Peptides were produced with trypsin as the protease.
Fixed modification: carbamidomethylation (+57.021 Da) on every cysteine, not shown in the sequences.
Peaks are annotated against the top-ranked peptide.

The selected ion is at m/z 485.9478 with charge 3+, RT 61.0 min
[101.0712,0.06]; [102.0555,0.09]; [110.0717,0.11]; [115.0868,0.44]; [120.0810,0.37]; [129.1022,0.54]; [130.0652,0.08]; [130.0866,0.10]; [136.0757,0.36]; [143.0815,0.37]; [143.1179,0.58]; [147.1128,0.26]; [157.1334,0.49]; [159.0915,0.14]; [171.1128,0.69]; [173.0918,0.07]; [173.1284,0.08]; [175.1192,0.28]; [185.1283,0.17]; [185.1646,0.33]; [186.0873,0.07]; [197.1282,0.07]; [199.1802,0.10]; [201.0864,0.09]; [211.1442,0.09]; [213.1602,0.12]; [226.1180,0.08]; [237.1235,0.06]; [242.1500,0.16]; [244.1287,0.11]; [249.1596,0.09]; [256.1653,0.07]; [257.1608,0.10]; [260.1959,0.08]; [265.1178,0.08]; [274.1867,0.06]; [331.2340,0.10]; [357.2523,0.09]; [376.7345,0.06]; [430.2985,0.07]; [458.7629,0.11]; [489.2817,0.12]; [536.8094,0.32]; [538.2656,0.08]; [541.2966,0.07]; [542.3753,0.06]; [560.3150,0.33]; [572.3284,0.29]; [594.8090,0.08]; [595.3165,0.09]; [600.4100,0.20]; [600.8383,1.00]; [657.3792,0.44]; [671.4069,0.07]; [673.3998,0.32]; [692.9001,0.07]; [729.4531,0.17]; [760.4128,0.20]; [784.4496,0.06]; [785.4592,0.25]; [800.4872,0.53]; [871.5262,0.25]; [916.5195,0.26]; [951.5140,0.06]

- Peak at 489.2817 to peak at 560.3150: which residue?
  The peaks are 71.0333 apart, matching alanine (A) with residue mass 71.0371.

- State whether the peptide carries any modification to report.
  The answer is no.

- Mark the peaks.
  600.8383 [y12++], 115.0868 [a2+], 657.3792 [y13++], 143.0815 [b2+], 560.3150 [y5+], 536.8094 [y10++], 673.3998 [y6+], 572.3284 [y11++], 175.1192 [y1+], 916.5195 [y8+], 242.1500 [internal ALG], 489.2817 [y4+], 458.7629 [y8++], 257.1608 [y2-NH3+], 186.0873 [internal GAG], 692.9001 [y14++], 256.1653 [b3+], 274.1867 [y2+]

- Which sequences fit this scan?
  AALGAGVDKLANTVR
Confidence: near certain, 99%

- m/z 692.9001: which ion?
  The annotation at m/z 692.9001 is y14++, which stands for the last 14 residues (ALGAGVDKLANTVR), charge 2+.

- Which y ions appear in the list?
  y1, y2, y4, y5, y6, y8, y10, y11, y12, y13 and y14.

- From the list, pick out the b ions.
  b2 and b3.